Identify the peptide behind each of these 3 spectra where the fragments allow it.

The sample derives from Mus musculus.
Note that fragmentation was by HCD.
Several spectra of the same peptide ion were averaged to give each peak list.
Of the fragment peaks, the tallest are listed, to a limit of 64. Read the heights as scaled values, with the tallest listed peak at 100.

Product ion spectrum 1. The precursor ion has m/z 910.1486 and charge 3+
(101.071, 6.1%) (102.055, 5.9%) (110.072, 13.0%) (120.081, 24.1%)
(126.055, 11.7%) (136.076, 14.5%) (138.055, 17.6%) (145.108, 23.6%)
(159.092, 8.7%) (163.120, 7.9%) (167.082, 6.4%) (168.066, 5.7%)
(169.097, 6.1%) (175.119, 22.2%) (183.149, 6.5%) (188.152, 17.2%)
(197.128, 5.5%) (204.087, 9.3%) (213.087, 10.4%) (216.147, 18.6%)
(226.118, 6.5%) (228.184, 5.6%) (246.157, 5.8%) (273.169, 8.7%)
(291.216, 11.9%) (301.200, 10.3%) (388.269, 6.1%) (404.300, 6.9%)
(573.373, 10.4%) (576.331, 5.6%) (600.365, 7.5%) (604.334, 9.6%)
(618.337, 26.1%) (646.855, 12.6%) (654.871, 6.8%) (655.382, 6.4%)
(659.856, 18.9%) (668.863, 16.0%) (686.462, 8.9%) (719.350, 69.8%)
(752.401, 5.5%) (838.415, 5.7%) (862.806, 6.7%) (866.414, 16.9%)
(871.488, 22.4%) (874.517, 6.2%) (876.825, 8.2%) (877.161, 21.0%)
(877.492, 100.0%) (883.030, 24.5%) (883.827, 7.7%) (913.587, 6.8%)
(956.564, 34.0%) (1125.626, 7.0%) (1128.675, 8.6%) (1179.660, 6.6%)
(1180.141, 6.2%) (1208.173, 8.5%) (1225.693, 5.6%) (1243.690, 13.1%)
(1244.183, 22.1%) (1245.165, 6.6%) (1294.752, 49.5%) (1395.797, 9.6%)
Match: [+144.1021]-AGPSFDFPK[+144.1021]TPS[+79.9663]SQNLLTLLAR
Assignment confidence: more likely than not, 80%
Other contenders: [+144.1021]-AGPSFDFPK[+144.1021]T[+79.9663]PSSQNLLTLLAR (less likely, 10%); [+144.1021]-AGPSFDFPK[+144.1021]TPSS[+79.9663]QNLLTLLAR (less likely, 10%)
Organism: Mus musculus
Identified fragments, taking the likeliest candidate:
y(1) +R: 175.12
y(2) +A: 246.16
y(5) +TLL: 573.37
y(6) +L: 686.46
y(8) +NL: 913.59
y(10) +SQ: 1128.68
b(1) +[+144.1021]-A: 216.15
b(2) +G: 273.17
b(6): 719.35
b(7) +F: 866.41
b(9)(2+) +PK[+144.1021]: 618.34
b(10)(2+) +T: 668.86
y(12)-H3PO4: 1294.75
y(13)-H3PO4: 1395.80
y(15)-H3PO4(2+): 883.03
y(16)-H3PO4(2+): 956.56
y(20)-H3PO4(2+): 1179.66
y(21)-H3PO4(2+): 1208.17
b(10)-H2O(2+): 659.86
a(1): 188.15
a(7): 838.42
precursor-H3PO4(3+): 877.49
imm(Q): 101.07
imm(F): 120.08
tag ion: 145.11

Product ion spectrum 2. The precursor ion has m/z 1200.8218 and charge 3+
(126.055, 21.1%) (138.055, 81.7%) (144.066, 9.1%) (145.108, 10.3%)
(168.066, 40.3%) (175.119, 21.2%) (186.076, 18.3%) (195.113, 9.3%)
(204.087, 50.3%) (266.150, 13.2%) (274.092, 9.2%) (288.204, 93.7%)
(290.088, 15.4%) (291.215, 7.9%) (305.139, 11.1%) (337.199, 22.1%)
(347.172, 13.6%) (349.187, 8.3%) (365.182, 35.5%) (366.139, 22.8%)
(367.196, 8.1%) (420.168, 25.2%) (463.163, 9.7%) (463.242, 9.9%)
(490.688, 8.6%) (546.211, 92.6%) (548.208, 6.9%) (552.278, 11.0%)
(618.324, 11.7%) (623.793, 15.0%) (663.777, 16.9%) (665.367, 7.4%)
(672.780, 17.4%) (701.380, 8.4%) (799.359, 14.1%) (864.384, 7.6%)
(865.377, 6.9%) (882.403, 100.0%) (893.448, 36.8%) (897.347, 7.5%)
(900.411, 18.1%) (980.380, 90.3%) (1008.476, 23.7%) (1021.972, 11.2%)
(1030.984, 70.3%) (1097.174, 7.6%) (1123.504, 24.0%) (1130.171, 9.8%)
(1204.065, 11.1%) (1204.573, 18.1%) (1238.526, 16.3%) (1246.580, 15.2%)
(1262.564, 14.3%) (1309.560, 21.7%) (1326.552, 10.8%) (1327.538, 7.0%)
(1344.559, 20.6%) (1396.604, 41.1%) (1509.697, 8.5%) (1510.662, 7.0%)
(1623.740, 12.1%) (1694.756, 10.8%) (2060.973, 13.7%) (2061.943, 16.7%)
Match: [+144.1021]-C[+57.0215]DGS[+79.9663]PRT[+79.9663]PPST[+79.9663]PPATANLSADDDFQNTDLR
Assignment confidence: about even, 60%
Other contenders: [+144.1021]-C[+57.0215]DGS[+79.9663]PRTPPS[+79.9663]T[+79.9663]PPATANLSADDDFQNTDLR (less likely, 20%); [+144.1021]-C[+57.0215]DGS[+79.9663]PRT[+79.9663]PPS[+79.9663]TPPATANLSADDDFQNTDLR (less likely, 15%)
Organism: Mus musculus
Identified fragments, taking the likeliest candidate:
y(1) +R: 175.12
y(2) +L: 288.20
y(5) +NTD: 618.32
y(7) +FQ: 893.45
y(8) +D: 1008.48
y(9) +D: 1123.50
y(10) +D: 1238.53
y(11) +A: 1309.56
y(12) +S: 1396.60
y(13) +L: 1509.70
y(14) +N: 1623.74
y(15) +A: 1694.76
y(19): 2060.97
y(19)(2+): 1030.98
b(1) +[+144.1021]-C[+57.0215]: 305.14
b(2) +D: 420.17
b(6): 897.35
y(6)-NH3(2+): 365.18
y(19)-H2O(2+): 1021.97
b(4)-H3PO4: 546.21
b(6)-H3PO4: 799.36
b(7)-H3PO4: 980.38
b(7)-H3PO4(2+): 490.69
internal PP: 195.11
internal PPA: 266.15
internal PPAT: 367.20
internal T[+79.9663]PPS: 463.16
internal PPATAN: 552.28
tag ion: 145.11
y(19)+i: 2061.94

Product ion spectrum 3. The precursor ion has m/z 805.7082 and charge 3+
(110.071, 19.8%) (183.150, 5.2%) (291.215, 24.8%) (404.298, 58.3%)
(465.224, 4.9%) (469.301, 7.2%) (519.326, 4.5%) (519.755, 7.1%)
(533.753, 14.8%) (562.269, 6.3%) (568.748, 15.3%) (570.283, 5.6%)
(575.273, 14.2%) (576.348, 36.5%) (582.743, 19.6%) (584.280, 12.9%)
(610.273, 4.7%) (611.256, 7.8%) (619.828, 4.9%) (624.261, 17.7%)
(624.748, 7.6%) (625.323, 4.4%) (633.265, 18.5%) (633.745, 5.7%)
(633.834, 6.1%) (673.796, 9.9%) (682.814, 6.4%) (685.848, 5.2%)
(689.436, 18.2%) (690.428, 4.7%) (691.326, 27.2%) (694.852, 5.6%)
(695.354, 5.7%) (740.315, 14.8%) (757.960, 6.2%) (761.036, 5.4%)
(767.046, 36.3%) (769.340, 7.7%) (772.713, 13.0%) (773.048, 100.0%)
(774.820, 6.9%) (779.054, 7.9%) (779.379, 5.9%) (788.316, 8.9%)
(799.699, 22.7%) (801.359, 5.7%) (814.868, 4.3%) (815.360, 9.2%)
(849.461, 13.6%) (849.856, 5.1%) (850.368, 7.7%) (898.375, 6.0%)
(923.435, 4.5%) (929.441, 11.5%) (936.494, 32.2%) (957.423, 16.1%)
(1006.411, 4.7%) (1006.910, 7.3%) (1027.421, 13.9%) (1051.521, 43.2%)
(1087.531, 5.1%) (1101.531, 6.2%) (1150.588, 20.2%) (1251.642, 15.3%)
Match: [+144.1021]-RVS[+79.9663]SDEEHTVDSC[+57.0215]IGDIK[+144.1021]
Assignment confidence: more likely than not, 65%
Other contenders: [+144.1021]-RVSS[+79.9663]DEEHTVDSC[+57.0215]IGDIK[+144.1021] (less likely, 35%)
Organism: Mus musculus
Identified fragments, taking the likeliest candidate:
y(1) +K[+144.1021]: 291.22
y(2) +I: 404.30
y(3) +D: 519.33
y(4) +G: 576.35
y(5) +I: 689.44
y(6) +C[+57.0215]: 849.46
y(7) +S: 936.49
y(8) +D: 1051.52
y(9) +V: 1150.59
y(10) +T: 1251.64
y(11)(2+) +H: 694.85
b(5): 769.34
b(6) +E: 898.38
b(7) +E: 1027.42
b(8)(2+) +H: 582.74
b(9)(2+) +T: 633.27
b(11)(2+) +VD: 740.32
b(16)(2+): 1006.41
y(11)-H2O(2+): 685.85
b(3)-H3PO4: 469.30
b(7)-H3PO4: 929.44
b(7)-H3PO4(2+): 465.22
b(8)-H3PO4(2+): 533.75
b(9)-H3PO4(2+): 584.28
b(9)-H2O(2+): 624.26
b(9)-NH3(2+): 624.75
b(10)-H2O(2+): 673.80
b(11)-H3PO4(2+): 691.33
b(12)-H2O(2+): 774.82
b(16)-H3PO4(2+): 957.42
precursor-H3PO4(3+): 773.05
precursor-H2O(3+): 799.70
imm(H): 110.07
y(5)+i: 690.43
y(11)(2+)+i: 695.35
b(16)(2+)+i: 1006.91